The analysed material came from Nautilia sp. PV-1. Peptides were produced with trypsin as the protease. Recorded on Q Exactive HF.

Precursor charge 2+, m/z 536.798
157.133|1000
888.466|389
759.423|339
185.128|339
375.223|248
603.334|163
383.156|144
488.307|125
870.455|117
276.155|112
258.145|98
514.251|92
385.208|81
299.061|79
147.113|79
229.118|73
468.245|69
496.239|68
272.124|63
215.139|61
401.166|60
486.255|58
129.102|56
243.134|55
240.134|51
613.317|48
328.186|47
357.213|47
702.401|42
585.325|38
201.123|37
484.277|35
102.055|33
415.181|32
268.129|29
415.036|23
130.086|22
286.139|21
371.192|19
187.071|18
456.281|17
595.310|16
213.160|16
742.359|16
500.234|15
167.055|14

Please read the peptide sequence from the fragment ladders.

With a charge of 2+, the precursor at m/z 536.798 amounts to 1071.581 Da as a neutral molecule.

Series: y; read from: C-terminus; start: water plus a proton (19.018):
y1 147.113: +128.095 = K
y2 276.155: +129.042 = E
y3 375.223: +99.068 = V
y4 488.307: +113.084 = L/I
y5 603.334: +115.027 = D
y6 702.401: +99.067 = V
y7 759.423: +57.022 = G
y8 888.466: +129.043 = E
How far from the last y ion to MH+? 184.12 = a gap consistent with A + L/I

b series read N-terminus first; origin at a proton (1.007):
b2 185.128: +184.121 = a gap consistent with A + L/I
b 371.192: +186.064 = a gap consistent with W, or A + D, or E + G

Result: <184.121>EGVDLVEK, incomplete where a mass is shown. Any L could be I.

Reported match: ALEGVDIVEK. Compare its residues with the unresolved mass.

184.121 Da is AL, whose residues add up to 184.121.
Peptide mass: 1071.581 Da (calculated).

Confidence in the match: 0.99
Assignments: 102.055 (immonium E), 129.102 (y1-H2O+), 130.086 (y1-NH3+), 147.113 (y1+), 157.133 (a2+), 185.128 (b2+), 187.071 (int. EG), 201.123 (int. DI-CO), 213.160 (int. IV), 215.139 (int. LE-CO), 229.118 (int. DI), 243.134 (int. LE), 258.145 (y2-H2O+), 268.129 (int. EGV-H2O), 272.124 (int. GVD), 276.155 (y2+), 286.139 (int. EGV), 328.186 (int. VDI), 357.213 (y3-H2O+), 371.192 (b4+), 375.223 (y3+), 385.208 (int. GVDI), 401.166 (int. EGVD), 488.307 (y4+), 585.325 (y5-H2O+), 603.334 (y5+), 702.401 (y6+), 759.423 (y7+), 870.455 (y8-H2O+), 888.466 (y8+)